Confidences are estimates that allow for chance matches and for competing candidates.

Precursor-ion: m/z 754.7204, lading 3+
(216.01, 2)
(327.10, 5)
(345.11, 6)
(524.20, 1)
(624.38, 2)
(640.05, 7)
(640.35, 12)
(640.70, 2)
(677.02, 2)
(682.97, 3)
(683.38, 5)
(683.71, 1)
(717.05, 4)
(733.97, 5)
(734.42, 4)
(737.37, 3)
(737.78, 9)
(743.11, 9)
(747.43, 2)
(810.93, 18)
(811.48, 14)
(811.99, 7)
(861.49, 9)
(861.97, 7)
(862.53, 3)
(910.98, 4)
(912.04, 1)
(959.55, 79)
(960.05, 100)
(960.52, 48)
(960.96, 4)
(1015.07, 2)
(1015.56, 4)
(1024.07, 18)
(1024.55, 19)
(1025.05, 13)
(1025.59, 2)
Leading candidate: NTEPVTGADLDNAVQALLQHR
P(correct): 90%
Also possible: nothing close
Modified residues: none
Elemental formula: C95H156N30O34
Mass error: -0.3 ppm
Share of listed intensity explained: 37%
Backbone bonds with an ion: 7 of 20
Taxon: Acidithiobacillus caldus
Residues the ladder does not order: G7-Q15, A16-R21
Fragment ions: 959.55 [y18^2], 1024.07 [y19^2], 810.93 [y15^2], 640.35 [y18^3], 861.49 [y16^2], 345.11 [b3], 327.10 [b3-H2O], 910.98 [y17^2], 717.05 [y20^3], 737.37 [y6], 216.01 [b2]

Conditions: The sample analysed here came from Acidithiobacillus caldus. Enzyme used for proteolysis: trypsin. Tandem mass spectra were obtained on LTQ Orbitrap Elite. Fragment tolerance: 0.5 m/z.